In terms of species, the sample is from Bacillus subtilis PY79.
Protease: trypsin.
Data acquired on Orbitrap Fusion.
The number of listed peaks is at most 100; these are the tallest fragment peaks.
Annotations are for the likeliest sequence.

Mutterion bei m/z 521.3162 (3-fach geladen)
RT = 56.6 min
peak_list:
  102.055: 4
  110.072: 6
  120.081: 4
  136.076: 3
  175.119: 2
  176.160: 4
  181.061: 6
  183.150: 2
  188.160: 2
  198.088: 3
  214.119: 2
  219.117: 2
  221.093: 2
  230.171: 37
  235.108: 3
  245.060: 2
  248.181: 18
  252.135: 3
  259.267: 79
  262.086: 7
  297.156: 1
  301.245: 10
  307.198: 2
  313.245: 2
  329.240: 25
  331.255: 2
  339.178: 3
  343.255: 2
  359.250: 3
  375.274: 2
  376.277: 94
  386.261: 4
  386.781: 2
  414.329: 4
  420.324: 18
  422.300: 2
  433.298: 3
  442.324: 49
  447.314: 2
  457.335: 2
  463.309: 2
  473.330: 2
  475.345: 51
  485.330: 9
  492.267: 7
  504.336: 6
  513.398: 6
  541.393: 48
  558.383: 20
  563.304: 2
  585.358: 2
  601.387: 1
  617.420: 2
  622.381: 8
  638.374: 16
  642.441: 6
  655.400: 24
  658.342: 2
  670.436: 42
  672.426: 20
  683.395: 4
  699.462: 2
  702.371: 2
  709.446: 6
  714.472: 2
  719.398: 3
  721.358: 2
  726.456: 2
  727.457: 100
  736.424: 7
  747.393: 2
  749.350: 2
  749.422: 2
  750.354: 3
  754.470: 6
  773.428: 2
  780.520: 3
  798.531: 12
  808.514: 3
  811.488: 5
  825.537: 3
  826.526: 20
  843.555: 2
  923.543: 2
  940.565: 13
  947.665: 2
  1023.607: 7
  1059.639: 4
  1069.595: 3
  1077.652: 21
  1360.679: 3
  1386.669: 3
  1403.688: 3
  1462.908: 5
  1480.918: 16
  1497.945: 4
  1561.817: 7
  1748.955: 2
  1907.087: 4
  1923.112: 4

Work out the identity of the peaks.
imm E: 102.055
internal-VN: 214.119
cleaved tag: 230.171
internal-NM(+15.99): 262.086
a1: 301.245
b1: 329.240
y1-NH3: 359.250
y1: 376.277
a2: 414.329
b2: 442.324
y2-H2O: 457.335
y2: 475.345
a3: 513.398
b3: 541.393
y3-CH4SO: 558.383
y3: 622.381
a4: 642.441
b4: 670.436
y4-CH4SO: 672.426
a5: 699.462
b5-H2O: 709.446
y4-NH3: 719.398
b5: 727.457
y4: 736.424
a6: 798.531
b6-H2O: 808.514
b6: 826.526
b7-NH3: 923.543
b7: 940.565
b8-CH4SO: 1023.607
b8-H2O: 1069.595

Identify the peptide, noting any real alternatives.
- (+229.16)-VLVEGVNM(+15.99)VK(+229.16), probability 99%

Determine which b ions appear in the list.
b1, b2, b3, b4, b5, b6 and b7.